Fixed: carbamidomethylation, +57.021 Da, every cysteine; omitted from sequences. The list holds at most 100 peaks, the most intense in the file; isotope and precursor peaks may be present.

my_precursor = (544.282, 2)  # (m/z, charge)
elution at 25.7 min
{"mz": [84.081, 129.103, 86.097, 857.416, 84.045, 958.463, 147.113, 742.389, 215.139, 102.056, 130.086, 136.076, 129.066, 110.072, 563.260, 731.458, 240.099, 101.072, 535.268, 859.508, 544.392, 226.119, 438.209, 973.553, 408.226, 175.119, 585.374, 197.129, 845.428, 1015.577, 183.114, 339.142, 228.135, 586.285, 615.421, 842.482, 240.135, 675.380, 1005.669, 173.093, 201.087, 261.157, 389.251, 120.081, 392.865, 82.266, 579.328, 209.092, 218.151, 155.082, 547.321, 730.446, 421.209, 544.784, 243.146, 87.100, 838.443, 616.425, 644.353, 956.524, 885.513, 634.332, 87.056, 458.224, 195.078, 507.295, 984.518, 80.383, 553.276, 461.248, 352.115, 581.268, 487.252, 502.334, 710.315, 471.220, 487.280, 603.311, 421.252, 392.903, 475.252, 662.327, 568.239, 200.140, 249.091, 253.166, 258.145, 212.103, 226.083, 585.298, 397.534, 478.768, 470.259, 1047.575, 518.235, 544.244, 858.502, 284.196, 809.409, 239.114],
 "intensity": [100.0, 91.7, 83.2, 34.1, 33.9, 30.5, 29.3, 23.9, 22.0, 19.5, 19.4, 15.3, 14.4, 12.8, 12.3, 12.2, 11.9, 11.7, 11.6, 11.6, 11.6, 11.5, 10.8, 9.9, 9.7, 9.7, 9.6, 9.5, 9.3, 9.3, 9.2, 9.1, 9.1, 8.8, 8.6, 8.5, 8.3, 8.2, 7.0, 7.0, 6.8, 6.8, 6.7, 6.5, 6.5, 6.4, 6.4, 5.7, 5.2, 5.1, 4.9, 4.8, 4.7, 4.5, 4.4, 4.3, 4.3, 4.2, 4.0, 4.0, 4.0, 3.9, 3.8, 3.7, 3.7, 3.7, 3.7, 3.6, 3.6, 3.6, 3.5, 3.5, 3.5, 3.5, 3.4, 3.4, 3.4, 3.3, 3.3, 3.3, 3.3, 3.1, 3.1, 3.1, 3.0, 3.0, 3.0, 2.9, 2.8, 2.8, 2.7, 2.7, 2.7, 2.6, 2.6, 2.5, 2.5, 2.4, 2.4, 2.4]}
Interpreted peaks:
mz,ion
147.113,y1
261.157,y2
408.226,y3
507.295,y4
644.353,y5
845.428,y7
581.268,b5
129.103,y1-H2O
130.086,y1-NH3
243.146,y2-H2O
563.260,b5-H2O
662.327,b6-H2O
102.056,a1
215.139,a2
553.276,a5
339.142,SNH internal
438.209,SNHV internal
84.045,imm. E-H2O
84.081,imm. K-NH3
86.097,imm. L/I
87.056,imm. N
110.072,imm. H
120.081,imm. F
87.100,imm. L/I isotope
Putative peptide: ELSNHVFNK, probability 0.99
PTMs: none
Molecular formula: C48H74N14O15
Bonds covered: 6 of 8
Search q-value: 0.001
Precursor neutral mass: 1086.549 Da
Order not fixed by the main ion series: E1-L2, S3-N4
Probable co-eluting peptide: LNQDLLNKK (2+, m/z 543.32): b2 228.135, y3 389.251, b4 471.220, y4 502.334, y5 615.421, y6 730.446, y7 858.502

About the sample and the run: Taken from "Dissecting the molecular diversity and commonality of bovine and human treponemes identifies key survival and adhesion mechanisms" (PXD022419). The sample: organism: Treponema phagedenis; material: cell pellet. The digest was prepared with trypsin. Instrument | Q Exactive.